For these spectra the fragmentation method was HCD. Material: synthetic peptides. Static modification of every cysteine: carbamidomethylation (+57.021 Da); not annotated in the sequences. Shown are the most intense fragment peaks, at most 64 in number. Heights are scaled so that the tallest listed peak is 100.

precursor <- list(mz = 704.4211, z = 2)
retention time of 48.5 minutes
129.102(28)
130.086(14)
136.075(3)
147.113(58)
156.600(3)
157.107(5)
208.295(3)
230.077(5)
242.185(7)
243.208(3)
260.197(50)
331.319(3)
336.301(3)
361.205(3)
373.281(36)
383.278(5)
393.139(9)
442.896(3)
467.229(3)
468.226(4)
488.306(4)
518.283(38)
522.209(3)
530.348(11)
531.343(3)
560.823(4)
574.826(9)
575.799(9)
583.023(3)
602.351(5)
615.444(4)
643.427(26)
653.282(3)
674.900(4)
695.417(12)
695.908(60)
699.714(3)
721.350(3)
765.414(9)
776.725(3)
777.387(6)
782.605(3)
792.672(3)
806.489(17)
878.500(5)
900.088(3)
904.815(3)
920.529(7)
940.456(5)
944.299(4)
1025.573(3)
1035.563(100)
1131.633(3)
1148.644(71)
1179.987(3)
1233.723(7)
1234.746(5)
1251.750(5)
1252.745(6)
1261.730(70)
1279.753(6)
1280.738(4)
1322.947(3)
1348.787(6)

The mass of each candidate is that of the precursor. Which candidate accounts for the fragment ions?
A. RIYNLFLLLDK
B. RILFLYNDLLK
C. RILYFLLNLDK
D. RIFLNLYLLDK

Answer B: RILFLYNDLLK. Number of matched b and y ions: 5 for A, 19 for B, 7 for C and 7 for D.

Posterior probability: 99%
Peak assignments: b8 = 1035.563, b9 = 1148.644, b10 = 1261.730, p-NH3(2+) = 695.908, y1 = 147.113, y2 = 260.197, b8(2+) = 518.283, y3 = 373.281, y1-H2O = 129.102, b5 = 643.427, b6 = 806.489, y1-NH3 = 130.086, p-H2O(2+) = 695.417, b4 = 530.348, YND internal = 393.139, b9(2+) = 574.826, y6 = 765.414, y10-H2O = 1233.723, y2-H2O = 242.185, b7 = 920.529, y10 M+1 = 1252.745, b3 = 383.278, y7 = 878.500, y10 = 1251.750, ND internal = 230.077, y5 = 602.351, y4 = 488.306, y9-H2O(2+) = 560.823, b9-NH3 = 1131.633, y8 = 1025.573, imm(Y) = 136.075